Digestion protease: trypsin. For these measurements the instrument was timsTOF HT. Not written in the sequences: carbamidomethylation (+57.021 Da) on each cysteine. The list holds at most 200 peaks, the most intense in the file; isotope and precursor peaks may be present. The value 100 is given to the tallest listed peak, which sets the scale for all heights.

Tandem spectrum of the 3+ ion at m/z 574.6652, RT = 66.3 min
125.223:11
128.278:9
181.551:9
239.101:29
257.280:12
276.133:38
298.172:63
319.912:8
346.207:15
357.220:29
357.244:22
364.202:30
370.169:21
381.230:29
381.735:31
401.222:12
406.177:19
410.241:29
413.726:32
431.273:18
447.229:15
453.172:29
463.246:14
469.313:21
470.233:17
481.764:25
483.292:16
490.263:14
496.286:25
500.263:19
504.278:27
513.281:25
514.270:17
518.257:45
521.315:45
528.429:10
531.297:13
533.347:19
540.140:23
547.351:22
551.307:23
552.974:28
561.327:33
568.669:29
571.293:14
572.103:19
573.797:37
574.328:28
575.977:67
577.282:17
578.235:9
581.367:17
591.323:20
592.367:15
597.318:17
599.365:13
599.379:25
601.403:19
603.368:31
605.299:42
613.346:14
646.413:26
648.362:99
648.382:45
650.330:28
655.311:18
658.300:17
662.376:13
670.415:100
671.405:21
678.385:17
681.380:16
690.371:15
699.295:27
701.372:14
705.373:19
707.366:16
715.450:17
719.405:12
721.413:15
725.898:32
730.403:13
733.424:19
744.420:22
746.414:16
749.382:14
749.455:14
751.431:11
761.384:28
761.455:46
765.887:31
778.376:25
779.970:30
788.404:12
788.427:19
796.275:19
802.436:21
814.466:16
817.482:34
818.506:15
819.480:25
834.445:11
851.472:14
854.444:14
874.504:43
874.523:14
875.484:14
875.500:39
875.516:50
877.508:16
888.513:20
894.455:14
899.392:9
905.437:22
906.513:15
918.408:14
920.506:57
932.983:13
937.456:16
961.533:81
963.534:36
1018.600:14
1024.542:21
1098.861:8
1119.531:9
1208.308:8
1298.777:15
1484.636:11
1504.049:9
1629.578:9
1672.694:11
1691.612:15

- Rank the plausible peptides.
  1. YKAVVSLSGFAEIIPK, probability 99%

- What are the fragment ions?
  [(670.415, "y6"), (648.362, "b6"), (961.533, "y9"), (761.455, "b7"), (874.504, "y8"), (875.500, "y8 13C"), (276.133, "GFA internal"), (817.482, "y7"), (779.970, "y15 2+"), (381.230, "b7 2+"), (568.669, "precursor-H2O 3+"), (599.379, "y5"), (744.420, "b7-NH3"), (357.244, "y3"), (671.405, "y13-H2O 2+"), (581.367, "y5-H2O")]

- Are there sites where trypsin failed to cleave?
  Missed after K2; count 1.

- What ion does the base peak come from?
  What appears at m/z 670.415 is y6, namely the last 6 residues (AEIIPK), charge 1+.